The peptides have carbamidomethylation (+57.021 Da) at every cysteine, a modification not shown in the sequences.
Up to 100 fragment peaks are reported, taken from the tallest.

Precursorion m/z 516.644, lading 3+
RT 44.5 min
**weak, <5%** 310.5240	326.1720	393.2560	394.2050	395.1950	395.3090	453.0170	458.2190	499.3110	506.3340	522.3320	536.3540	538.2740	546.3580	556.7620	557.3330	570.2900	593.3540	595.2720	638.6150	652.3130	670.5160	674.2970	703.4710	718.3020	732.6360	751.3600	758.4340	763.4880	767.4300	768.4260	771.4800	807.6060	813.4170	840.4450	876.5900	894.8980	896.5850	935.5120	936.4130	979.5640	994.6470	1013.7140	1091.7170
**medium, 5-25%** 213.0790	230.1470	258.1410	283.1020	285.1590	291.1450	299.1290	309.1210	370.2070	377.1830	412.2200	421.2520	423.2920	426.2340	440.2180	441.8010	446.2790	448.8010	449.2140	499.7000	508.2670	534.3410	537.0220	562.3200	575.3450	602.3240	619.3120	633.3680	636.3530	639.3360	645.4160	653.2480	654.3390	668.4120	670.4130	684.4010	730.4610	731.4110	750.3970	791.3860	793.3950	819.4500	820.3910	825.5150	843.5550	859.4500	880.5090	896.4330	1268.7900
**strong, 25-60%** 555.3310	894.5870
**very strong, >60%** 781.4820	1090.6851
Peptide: ETNIPVILIGHITK (prob. 90%)
Calculated monoisotopic mass: 1546.9083 Da
Matched intensity: 41%
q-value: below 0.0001
Observed mass: 1546.910 Da
Order not fixed by the main ion series: E1-I4, P5-V6, G10-K14
Matched peaks: {"y2-H2O": 230.1470, "int. LIGH": 421.2520, "int. IPVI": 423.2920, "int. TNIP": 426.2340, "b4-H2O": 440.2180, "b4": 458.2190, "y5": 555.3310, "b6": 654.3390, "y6": 668.4120, "b7-NH3": 750.3970, "y7-H2O": 763.4880, "b7": 767.4300, "y7": 781.4820, "b8": 880.5090, "y8": 894.5870, "y10": 1090.6851}

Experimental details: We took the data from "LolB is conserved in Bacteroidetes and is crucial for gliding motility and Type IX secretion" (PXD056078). This one is from Flavobacterium johnsoniae. For digestion, trypsin was used. The instrument was timsTOF Pro.